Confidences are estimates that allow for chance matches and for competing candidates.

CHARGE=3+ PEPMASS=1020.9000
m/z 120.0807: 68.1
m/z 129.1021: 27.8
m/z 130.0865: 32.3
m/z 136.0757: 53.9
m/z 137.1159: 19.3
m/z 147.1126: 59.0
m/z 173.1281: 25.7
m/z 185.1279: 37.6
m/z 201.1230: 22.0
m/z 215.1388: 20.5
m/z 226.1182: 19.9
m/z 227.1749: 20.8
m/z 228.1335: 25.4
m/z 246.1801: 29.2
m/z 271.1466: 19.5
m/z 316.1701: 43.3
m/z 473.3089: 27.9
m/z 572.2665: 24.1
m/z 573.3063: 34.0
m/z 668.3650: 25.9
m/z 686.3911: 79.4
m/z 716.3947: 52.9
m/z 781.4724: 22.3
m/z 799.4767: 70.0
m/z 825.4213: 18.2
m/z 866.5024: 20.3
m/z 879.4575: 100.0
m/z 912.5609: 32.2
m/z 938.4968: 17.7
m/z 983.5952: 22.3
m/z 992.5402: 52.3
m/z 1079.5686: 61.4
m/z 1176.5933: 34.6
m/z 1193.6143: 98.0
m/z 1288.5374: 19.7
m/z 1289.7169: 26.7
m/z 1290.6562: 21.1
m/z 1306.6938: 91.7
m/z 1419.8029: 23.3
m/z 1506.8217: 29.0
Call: LAMLTGVLLANGTLNASILNSLYNENLVK picked at isotope +1 [likely]; alternatively LAMLTGVLLAN[Deamidated]GTLNASILNSLYNENLVK [unlikely]
The extra dalton could be deamidation or an isotope peak.
Protein: eIF5-mimic protein 2 (BZW1, Q7L1Q6)
Protein positions: 150-178
Observed mass: 3059.678 Da (M+1 peak)
Assigned peaks, taking the likeliest candidate: y1-H2O (129.1021); y1-NH3 (130.0865); immonium Y (136.0757); y1 (147.1126); SI-CO internal (173.1281); b2 (185.1279); SI internal (201.1230); LT internal (215.1388); LL internal (227.1749); LN internal (228.1335); y2 (246.1801); b3 (316.1701); y4 (473.3089); b7 (686.3911); y6 (716.3947); b8-H2O (781.4724); b8 (799.4767); y7 (879.4575); b9 (912.5609); b10 (983.5952); y8 (992.5402); y9 (1079.5686); y10-NH3 (1176.5933); y10 (1193.6143); y11 (1306.6938); y12 (1419.8029); y13 (1506.8217)

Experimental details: The origin of the sample is Homo sapiens. Sample details: material: cells. Protease for the digest: trypsin. Precursor fragmentation: HCD.